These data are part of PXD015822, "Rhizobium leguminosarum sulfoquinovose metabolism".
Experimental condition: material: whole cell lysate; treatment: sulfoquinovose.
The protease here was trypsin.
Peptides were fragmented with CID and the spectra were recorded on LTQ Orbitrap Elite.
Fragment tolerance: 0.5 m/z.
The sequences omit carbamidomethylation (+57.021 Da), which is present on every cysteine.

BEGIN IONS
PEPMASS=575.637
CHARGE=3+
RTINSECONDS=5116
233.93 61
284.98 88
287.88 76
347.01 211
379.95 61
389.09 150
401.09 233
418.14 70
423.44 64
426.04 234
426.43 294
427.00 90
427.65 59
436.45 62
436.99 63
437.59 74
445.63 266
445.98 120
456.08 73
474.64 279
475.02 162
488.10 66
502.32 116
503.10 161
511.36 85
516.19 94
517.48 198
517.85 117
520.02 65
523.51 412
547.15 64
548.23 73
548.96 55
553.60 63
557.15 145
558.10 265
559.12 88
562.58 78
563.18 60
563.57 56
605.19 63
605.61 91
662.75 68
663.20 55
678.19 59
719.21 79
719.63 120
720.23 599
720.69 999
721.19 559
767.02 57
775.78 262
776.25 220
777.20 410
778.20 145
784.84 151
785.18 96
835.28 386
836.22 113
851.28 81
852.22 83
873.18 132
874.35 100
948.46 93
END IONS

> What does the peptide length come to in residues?
A total of 16 residues.

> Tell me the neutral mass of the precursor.
A neutral mass of 1723.889 Da follows from (m/z − 1.00728) × 3.

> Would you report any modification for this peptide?
No, none.

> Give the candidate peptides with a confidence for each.
GHTIPDGVIDFGDIIR
Posterior probability: 99%

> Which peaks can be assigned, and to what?
720.23 [y6]; 777.20 [b8]; 835.28 [y7]; 474.64 [y8^2]; 445.63 [b9^2]; 775.78 [b15^2]; 401.09 [y3]; 503.10 [b10^2]; 389.09 [b8^2]; 778.20 [b8 M+1]; 836.22 [y7 M+1]; 516.19 [y4]; 948.46 [y8]; 605.61 [b12^2]; 719.21 [b14^2]; 418.14 [y7^2]; 662.75 [b13^2]; 488.10 [b5-H2O]; 678.19 [b7]

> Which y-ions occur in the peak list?
y3, y4, y6, y7 and y8.